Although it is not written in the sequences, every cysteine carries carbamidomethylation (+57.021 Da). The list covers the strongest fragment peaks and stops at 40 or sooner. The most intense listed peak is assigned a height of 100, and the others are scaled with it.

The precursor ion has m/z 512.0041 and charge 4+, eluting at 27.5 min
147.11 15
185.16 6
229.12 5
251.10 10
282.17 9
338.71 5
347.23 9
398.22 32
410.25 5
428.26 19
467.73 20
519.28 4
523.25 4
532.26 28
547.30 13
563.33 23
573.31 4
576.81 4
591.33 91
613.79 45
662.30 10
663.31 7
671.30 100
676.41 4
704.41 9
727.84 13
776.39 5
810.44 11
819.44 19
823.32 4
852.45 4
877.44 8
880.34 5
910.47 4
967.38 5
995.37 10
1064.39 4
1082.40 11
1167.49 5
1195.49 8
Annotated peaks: 147.11 -> y1+, 347.23 -> y3+, 519.28 -> y5+, 877.44 -> y8+, 467.73 -> y9++, 532.26 -> y10++, 613.79 -> y11++, 671.30 -> y12++, 727.84 -> y13++, 428.26 -> b4+, 591.33 -> b5+, 704.41 -> b6+, 819.44 -> b7+, 523.25 -> y10-H2O++, 662.30 -> y12-H2O++, 410.25 -> b4-H2O+, 573.31 -> b5-H2O+, 563.33 -> a5+, 676.41 -> a6+, 229.12 -> ID internal
What it could be: {"ARVTYIDYEGRSDGDSIK": "99%"}
Error: +0.6 ppm; Matched intensity: 73%; Cleavages seen: 10 of 17; Neutral mass: 2043.987 Da

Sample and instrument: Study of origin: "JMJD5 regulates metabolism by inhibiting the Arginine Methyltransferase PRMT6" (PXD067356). Species listed for the study: Homo sapiens and Mus musculus. Sample conditions: genotype: JMJD5 catalytically dead mutant. Proteins were subjected to digestion with trypsin. These are HCD spectra acquired on Orbitrap Fusion Lumos.